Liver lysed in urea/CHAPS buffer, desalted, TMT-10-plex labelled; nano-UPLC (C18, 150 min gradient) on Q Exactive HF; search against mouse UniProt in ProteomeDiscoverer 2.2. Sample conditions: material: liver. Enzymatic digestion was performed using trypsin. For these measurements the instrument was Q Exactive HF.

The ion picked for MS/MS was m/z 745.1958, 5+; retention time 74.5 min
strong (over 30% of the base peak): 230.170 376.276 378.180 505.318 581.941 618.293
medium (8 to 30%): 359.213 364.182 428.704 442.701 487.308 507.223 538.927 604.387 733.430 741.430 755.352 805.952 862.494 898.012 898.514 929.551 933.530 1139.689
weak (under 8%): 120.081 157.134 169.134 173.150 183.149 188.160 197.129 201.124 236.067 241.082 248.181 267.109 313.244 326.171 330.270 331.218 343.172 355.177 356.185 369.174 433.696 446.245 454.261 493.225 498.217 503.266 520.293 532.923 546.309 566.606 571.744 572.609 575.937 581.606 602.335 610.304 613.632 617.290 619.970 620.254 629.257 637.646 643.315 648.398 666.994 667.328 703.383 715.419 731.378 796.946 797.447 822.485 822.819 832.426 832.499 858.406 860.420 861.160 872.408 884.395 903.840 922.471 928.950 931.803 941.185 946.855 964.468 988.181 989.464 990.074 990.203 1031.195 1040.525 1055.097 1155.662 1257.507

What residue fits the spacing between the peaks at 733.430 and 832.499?
With a residue mass of 99.068, valine (V) matches the gap of 99.069.

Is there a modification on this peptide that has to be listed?
Yes. Reportable: a TMT 6/10/11-plex tag on the N-terminus, a TMT 6/10/11-plex tag on K10 and a TMT 6/10/11-plex tag on K27.

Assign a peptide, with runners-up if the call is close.
[+229.1629]-ESGDHEEEDK[+229.1629]EIAALEGERPLPVEVEK[+229.1629]
ID confidence: 99%

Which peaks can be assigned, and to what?
376.276 y1, 505.318 y2, 604.387 y3, 733.430 y4, 832.499 y5, 929.551 y6, 1139.689 y8, 648.398 y9++, 741.430 y11++, 805.952 y12++, 862.494 y13++, 898.012 y14++, 933.530 y15++, 990.074 y16++, 822.485 y18+++, 903.840 y20+++, 946.855 y21+++, 359.213 b1, 446.245 b2, 503.266 b3, 618.293 b4, 755.352 b5, 378.180 b5++, 884.395 b6, 442.701 b6++, 507.223 b7++, 571.744 b8++, 1257.507 b9, 629.257 b9++, 538.927 b10+++, 872.408 b11++, 581.941 b11+++, 928.950 b12++, 964.468 b13++, 643.315 b13+++, 666.994 b14+++, 931.803 b21+++, 487.308 y2-H2O, 715.419 y4-H2O, 796.946 y12-H2O++, 369.174 b5-H2O++, 433.696 b6-H2O++, 498.217 b7-H2O++, 620.254 b9-H2O++, 331.218 a1, 169.134 int. PV-CO, 197.129 int. PV, 267.109 int. HE, 326.171 int. PVE, 343.172 int. GER, 602.335 int. EDK[+229.1629], 731.378 int. EEDK[+229.1629], 230.170 tag ion, 667.328 b14+++ isotope, 797.447 y12-H2O++ isotope, 822.819 y18+++ isotope, 898.514 y14++ isotope

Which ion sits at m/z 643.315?
The peak at m/z 643.315 comes from b13+++, that is, the first 13 residues (ESGDHEEEDKEIA), charge 3+.